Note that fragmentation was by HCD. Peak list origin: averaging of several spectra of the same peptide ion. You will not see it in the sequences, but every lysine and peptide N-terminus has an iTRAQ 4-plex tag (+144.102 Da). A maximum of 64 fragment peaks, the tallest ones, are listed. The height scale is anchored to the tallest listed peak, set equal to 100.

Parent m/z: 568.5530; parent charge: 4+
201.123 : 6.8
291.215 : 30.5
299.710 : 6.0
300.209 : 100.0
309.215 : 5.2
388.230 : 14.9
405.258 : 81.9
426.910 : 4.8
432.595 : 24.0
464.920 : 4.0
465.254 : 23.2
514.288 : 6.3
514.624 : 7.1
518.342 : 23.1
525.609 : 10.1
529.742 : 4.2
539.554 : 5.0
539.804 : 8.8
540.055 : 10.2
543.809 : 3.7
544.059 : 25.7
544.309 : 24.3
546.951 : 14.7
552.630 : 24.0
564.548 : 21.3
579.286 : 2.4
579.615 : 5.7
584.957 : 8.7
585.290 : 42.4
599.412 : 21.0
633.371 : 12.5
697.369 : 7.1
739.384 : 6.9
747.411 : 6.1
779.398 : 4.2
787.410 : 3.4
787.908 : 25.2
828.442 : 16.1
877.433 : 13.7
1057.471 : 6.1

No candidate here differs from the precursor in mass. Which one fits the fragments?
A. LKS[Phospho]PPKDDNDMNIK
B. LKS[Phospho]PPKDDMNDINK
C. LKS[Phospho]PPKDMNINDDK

Option: B; peptide: LKS[Phospho]PPKDDMNDINK. The counts of b and y ions that match are 10 for A, 13 for B and 6 for C.

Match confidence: 0.99
Peak assignments: y1 at 291.215; b3-H3PO4++ at 300.209; y2-NH3 at 388.230; y2 at 405.258; b7+++ at 426.910; b8+++ at 465.254; y3 at 518.342; y11+++ at 525.609; precursor-H3PO4++++ at 544.059; precursor-H3PO4++++ iso1 at 544.309; b10+++ at 546.951; b11+++ at 585.290; b3-H3PO4 at 599.412; y4 at 633.371; int(PPKDD) at 697.369; y10++ at 739.384; y5 at 747.411; y11-NH3++ at 779.398; y11++ at 787.908; b11-H3PO4++ at 828.442; b11++ at 877.433